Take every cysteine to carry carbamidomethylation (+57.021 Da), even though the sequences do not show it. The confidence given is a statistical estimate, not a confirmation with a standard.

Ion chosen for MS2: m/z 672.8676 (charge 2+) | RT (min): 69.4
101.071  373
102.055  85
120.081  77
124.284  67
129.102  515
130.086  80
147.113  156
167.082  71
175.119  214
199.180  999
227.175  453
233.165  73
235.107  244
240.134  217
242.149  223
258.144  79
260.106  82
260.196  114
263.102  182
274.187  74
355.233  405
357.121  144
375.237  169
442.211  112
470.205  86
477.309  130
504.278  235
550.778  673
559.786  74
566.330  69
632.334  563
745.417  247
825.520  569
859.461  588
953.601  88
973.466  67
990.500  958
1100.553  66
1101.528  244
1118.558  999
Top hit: IIQMNIQETVR
Confidence in the match: 99%
Mods: none; Elemental formula: C57H101N17O18S; Monoisotopic mass: 1343.7231 Da; Precursor error: -1.8 ppm; Cleavages seen: 9 of 10; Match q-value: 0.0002; Protein: mitogen-activated protein kinase kinase (AXG93_3384s1920, A0A176WF22); Species: Marchantia polymorpha; Observed mass: 1343.721 Da; Order not fixed by the main ion series: none
Assignments: 101.071: immonium Q, 102.055: immonium E, 175.119: y1, 199.180: a2, 227.175: b2, 242.149: int IQ, 260.106: int QM, 274.187: y2, 355.233: b3, 375.237: y3, 504.278: y4, 550.778: y9-H2O(2+), 559.786: y9(2+), 632.334: y5, 745.417: y6, 859.461: y7, 973.466: y8-NH3, 990.500: y8, 1100.553: y9-H2O, 1101.528: y9-NH3, 1118.558: y9

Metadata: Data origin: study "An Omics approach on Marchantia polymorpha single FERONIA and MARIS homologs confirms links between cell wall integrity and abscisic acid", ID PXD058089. Origin (species): Marchantia polymorpha. Peptides were produced with trypsin as the protease. The mass spectrometer used was Q Exactive Plus, with HCD as the fragmentation method.